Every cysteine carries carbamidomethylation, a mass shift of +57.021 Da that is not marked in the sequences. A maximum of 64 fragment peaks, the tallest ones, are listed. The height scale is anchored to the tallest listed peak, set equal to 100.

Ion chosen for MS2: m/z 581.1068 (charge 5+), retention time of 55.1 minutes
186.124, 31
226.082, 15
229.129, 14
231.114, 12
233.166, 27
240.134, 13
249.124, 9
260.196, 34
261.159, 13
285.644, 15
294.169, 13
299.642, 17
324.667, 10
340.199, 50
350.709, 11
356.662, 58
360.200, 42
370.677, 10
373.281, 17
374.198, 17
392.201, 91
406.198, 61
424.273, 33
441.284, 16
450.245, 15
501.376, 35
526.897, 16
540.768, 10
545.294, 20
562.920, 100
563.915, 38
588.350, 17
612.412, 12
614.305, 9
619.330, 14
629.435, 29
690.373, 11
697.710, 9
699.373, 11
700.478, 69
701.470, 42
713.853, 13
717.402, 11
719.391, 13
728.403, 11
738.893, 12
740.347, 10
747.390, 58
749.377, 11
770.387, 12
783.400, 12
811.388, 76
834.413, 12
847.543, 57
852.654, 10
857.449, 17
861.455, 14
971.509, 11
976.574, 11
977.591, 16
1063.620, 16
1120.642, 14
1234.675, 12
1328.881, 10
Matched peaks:
ion	m/z
y_2 +LK	260.20
y_3 +L	373.28
y_4 +K	501.38
y_5 +Q	629.44
y_6 +A	700.48
y_7 +F	847.54
y_7^2	424.27
y_8 +E	976.57
y_9 +S	1063.62
y_10 +G	1120.64
y_11 +N	1234.68
y_13^2 +IE	738.89
y_19^3	697.71
b_5^2	231.11
b_6^2 +H	299.64
b_8^2 +GG	356.66
b_9 +V	811.39
b_9^2	406.20
b_17^2	834.41
y_5-17	612.41
b_3-17	240.13
b_9-64	747.39
GK internal	186.12
FI-28 internal	233.17
FI internal	261.16
PGGK internal	340.20
AQKL internal	441.28
Top hit: AGKGM[Oxidation]HGGVPGGKQFIENGSEFAQKLLK
Certainty: secure, 99%
Mods: oxidation on M5; Elemental formula: C128H205N37O38S; Precursor mass error: +0.3 ppm; Share of listed intensity explained: 53%; Taxon: Homo sapiens; Measured neutral mass: 2900.498 Da; Residues whose order the peaks leave open: A1-M5, P10-F15, I16-E17, L27-K28

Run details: The sample was sourced from Homo sapiens. Sample details: material: cerebrospinal fluid microvesicles. Digestion enzyme: trypsin. MS/MS fragmentation: HCD.